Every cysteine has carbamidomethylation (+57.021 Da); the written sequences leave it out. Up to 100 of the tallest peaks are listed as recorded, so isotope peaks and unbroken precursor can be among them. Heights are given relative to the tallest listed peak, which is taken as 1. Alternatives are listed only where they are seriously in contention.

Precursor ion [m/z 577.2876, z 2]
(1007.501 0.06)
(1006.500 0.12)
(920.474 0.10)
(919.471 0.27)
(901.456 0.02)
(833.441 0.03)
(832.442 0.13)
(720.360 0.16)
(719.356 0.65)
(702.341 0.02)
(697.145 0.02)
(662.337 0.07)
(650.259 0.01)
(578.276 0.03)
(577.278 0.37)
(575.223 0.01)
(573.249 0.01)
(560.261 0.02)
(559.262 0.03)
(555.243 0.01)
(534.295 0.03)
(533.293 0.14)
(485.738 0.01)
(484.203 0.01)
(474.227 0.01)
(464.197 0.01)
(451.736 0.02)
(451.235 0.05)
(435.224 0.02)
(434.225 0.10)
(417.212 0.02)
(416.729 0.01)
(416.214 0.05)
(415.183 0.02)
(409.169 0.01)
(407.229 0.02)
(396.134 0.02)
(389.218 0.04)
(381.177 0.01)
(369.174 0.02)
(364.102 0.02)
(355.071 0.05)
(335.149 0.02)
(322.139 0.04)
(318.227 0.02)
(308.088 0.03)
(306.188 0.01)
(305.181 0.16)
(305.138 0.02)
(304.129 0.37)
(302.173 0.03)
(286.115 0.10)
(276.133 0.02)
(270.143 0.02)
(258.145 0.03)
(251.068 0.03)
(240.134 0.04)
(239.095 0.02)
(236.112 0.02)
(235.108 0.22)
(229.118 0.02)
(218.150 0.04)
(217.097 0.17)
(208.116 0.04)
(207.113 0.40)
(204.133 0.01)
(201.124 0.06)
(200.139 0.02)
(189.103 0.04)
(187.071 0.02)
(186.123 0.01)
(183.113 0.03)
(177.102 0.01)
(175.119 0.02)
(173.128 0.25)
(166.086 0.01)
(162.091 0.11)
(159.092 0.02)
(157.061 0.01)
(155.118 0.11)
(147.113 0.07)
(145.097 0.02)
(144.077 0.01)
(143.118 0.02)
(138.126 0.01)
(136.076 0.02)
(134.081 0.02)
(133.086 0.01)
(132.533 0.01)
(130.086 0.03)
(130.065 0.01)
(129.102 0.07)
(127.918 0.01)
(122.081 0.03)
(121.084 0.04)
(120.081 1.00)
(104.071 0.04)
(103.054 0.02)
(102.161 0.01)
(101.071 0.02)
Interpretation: FSSIGEVESAK
Match probability: 99%
Chemical formula: C50H80N12O19
Theoretical neutral mass: 1152.5663 Da
Mass error: -4.9 ppm
Intensity explained: 71%
Backbone bonds with an ion: 10 of 10
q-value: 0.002
Source protein: ELAV-like protein 1 (ELAVL1, Q15717)
Protein positions: 40-50
Termini: one end was not made by the enzyme
Annotated peaks: F immonium (120.081) | F immonium M+1 (121.084) | y1-H2O (129.102) | y1-NH3 (130.086) | y1 (147.113) | GE internal (187.071) | y2-H2O (200.139) | y2-NH3 (201.124) | a2 (207.113) | a2 M+1 (208.116) | b2-H2O (217.097) | y2 (218.150) | EV internal (229.118) | b2 (235.108) | b2 M+1 (236.112) | y5-H2O++ (258.145) | b3-H2O (304.129) | y3 (305.181) | y3 M+1 (306.188) | b3 (322.139) | GEVE internal (415.183) | y4-H2O (416.214) | y8++ (416.729) | b4-H2O (417.212) | y4 (434.225) | y4 M+1 (435.224) | y9-H2O++ (451.235) | y9-H2O++ M+1 (451.736) | y5 (533.293) | y5 M+1 (534.295) | y6 (662.337) | b7-H2O (702.341) | y7 (719.356) | y7 M+1 (720.360) | y8 (832.442) | y8 M+1 (833.441) | y9-H2O (901.456) | y9 (919.471) | y9 M+1 (920.474) | y10 (1006.500) | y10 M+1 (1007.501)

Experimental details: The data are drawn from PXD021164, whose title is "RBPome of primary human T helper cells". organism=Homo sapiens. The sample: material: CD4+ T helper cells (TH0 culture); treatment: UV crosslinking; extract: oligo-dT RNA interactome capture eluate, RNase treated. Proteins were proteolysed with trypsin. Instrument: Q Exactive HF (fragmentation by HCD).